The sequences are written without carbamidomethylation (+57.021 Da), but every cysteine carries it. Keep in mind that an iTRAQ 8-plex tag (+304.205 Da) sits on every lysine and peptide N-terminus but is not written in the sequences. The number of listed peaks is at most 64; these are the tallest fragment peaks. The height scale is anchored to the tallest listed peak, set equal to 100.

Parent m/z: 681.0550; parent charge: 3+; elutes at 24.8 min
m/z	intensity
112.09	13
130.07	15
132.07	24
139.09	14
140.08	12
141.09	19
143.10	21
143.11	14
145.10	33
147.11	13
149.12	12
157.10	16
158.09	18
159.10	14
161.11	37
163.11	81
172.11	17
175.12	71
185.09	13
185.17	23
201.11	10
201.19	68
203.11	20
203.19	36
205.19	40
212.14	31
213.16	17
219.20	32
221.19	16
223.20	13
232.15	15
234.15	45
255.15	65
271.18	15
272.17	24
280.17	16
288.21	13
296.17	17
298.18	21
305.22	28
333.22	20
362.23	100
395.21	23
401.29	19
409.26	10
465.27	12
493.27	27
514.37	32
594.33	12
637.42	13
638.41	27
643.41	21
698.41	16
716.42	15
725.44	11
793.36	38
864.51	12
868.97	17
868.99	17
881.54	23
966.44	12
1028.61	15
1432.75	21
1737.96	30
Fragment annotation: 175.12 (y1), 288.21 (y2), 401.29 (y3), 514.37 (y4), 643.41 (y5), 362.23 (b1), 493.27 (b2), 594.33 (b3), 966.44 (b6), 158.09 (y1-NH3), 271.18 (y2-NH3), 868.97 (b10-NH3++), 465.27 (a2), 112.09 (Imm-R-NH3)
Peptide matches:
1. GMTNEEKEILIR (confidence 99%)
Chemical formula: C74[13C]14H153N23[15N]2O27S; Calculated mass: 2040.1499 Da; Precursor mass error: -3.3 ppm; Explained intensity: 24%; Bond coverage: 9 of 11; Protein: Periostin (POSTN, A0ABI7ZPA9); Position in protein: 543-554; Neutral mass: 2040.143 Da; Order not shown by the fragments: N4-E6

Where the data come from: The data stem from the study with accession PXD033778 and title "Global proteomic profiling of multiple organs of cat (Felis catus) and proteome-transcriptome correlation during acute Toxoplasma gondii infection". Source organism: Felis catus. Experimental condition: time: 7 days post-infection. Enzymatic digestion was performed using trypsin. Data were collected on TripleTOF 5600.